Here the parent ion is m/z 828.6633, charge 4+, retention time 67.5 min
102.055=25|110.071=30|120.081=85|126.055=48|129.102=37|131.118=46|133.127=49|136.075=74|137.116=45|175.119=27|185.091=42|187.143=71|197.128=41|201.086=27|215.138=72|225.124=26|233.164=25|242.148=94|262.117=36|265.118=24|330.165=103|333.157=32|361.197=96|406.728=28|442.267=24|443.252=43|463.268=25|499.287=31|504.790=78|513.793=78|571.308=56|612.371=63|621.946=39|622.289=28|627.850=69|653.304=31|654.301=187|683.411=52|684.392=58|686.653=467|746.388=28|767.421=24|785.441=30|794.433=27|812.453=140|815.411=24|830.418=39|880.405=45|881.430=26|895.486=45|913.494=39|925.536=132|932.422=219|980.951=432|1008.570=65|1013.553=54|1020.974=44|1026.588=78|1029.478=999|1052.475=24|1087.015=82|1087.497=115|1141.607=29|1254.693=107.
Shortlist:
- IQKELAEITLDPPPNC(cam)SAGPKGDNIYEWR (confidence 0.98)
Order not shown by the fragments: I1-Q2, K3-E4, L10-D11, P14-K21, G22-I25, Y26-E27
Peaks accounted for: y1 = 175.119, y2 = 361.197, y4 = 653.304, y8 = 1052.475, y16^2+ = 932.422, y16^3+ = 621.946, y17^2+ = 980.951, y17^3+ = 654.301, y18^2+ = 1029.478, y18^3+ = 686.653, b2 = 242.148, b4 = 499.287, b5 = 612.371, b6 = 683.411, b7 = 812.453, b7^2+ = 406.728, b8 = 925.536, b8^2+ = 463.268, b9 = 1026.588, b9^2+ = 513.793, b11 = 1254.693, b11^2+ = 627.850, y18-NH3^2+ = 1020.974, b2-NH3 = 225.124, b7-H2O = 794.433, b9-H2O = 1008.570, b9-H2O^2+ = 504.790, int. IT-CO = 187.143, int. IT-H2O = 197.128, int. AE = 201.086, int. IT = 215.138, int. TLD = 330.165, int. KELA = 442.267, int. ITLD = 443.252, E immonium = 102.055, Y immonium = 136.075

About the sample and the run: organism=Homo sapiens. Proteolysis was carried out with trypsin. MS/MS fragmentation: HCD.